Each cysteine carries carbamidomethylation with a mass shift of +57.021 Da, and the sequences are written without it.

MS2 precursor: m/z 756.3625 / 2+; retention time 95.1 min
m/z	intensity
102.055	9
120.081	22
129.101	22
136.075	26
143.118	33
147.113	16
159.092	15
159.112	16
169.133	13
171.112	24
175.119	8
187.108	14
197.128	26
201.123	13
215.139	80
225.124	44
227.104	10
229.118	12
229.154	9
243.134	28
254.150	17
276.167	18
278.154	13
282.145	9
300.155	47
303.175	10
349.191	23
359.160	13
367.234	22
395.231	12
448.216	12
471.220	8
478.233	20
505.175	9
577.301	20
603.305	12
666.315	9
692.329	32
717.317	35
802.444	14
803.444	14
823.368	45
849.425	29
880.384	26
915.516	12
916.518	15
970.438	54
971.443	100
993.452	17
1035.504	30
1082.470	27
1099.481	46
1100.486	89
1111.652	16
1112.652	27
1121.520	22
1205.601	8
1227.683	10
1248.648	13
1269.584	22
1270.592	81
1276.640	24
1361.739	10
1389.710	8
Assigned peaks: a1 (102.055); Imm-F (120.081); y1-H2O (129.101); y1 (147.113); a2 (215.139); b2-H2O (225.124); b2 (243.134); y2 (278.154); b3-H2O (282.145); b3 (300.155); y3 (349.191); b4-H2O (395.231); y4 (478.233); y5 (577.301); y6 (692.329); y7 (823.368); y8 (970.438); y9 (1099.481); y11 (1269.584)
Best candidate: ELGLEFMDVEAMK
Match probability: 99%
Mods: none; Elemental formula: C66H106N14O22S2; Error: +3.8 ppm; Backbone bonds with an ion: 11 of 12; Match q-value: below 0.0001; From protein: Ribosomal protein (RPL10A, A0A125YJN7); Precursor neutral mass: 1510.710 Da; Order not shown by the fragments: E1-L2

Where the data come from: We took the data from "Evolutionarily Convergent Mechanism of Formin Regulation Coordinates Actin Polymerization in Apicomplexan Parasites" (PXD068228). The sample derives from Toxoplasma gondii ME49. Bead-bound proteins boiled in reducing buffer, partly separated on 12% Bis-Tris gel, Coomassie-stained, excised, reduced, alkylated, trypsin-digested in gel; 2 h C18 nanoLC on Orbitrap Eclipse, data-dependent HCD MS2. Recorded for this sample: strain: ME49; extract: in-gel tryptic digest. Proteins were cut into peptides with trypsin. Tandem mass spectra were obtained on Orbitrap Eclipse.